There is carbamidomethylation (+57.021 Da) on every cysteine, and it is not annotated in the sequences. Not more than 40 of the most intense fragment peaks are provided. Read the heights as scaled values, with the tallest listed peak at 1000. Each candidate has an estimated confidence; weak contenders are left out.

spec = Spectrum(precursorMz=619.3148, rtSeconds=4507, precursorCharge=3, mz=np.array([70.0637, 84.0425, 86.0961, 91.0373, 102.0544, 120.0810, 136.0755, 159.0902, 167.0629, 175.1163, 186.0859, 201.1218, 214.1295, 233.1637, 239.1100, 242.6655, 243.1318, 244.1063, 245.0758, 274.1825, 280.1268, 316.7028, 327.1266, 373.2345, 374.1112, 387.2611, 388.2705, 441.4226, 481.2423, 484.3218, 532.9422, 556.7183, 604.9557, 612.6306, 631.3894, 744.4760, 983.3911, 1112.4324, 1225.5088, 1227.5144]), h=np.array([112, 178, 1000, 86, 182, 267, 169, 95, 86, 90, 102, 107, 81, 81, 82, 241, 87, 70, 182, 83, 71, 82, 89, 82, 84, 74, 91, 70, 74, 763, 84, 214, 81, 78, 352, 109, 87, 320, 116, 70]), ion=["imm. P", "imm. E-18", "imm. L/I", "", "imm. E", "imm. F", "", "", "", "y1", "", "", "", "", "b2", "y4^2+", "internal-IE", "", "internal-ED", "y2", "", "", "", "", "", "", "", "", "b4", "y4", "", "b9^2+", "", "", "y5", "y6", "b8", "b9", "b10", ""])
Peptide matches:
#1 THIEEEEDELFPIVR (very likely, 90%)
Mods: none
Elemental formula: C82H126N20O29
Intensity explained: 71%
Bonds covered: 8 of 14
Measured neutral mass: 1854.923 Da
Residues the ladder does not order: T1-H2, I3-E4, E5-D8, P12-I13

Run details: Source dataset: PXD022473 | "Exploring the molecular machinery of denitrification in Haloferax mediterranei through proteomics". The biological material was derived from Haloferax mediterranei ATCC 33500. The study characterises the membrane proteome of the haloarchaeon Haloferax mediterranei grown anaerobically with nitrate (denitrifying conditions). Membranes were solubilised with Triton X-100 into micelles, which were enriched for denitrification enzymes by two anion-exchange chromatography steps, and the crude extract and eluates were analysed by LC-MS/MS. The sample: strain: R-4 (ATCC 33500); material: membrane fraction (detergent micelles); genotype: wild type; treatment: anaerobic with 50 mM nitrate (denitrifying); time: 6 days anaerobic incubation; medium: 20% salt water with 0.5% yeast extract; extract: Triton X-100 solubilised membrane proteins; method: reversed-phase peptide LC, positive ESI QTOF, Auto MS/MS. Proteins were cut into peptides with trypsin. The peptide ions were fragmented by CID.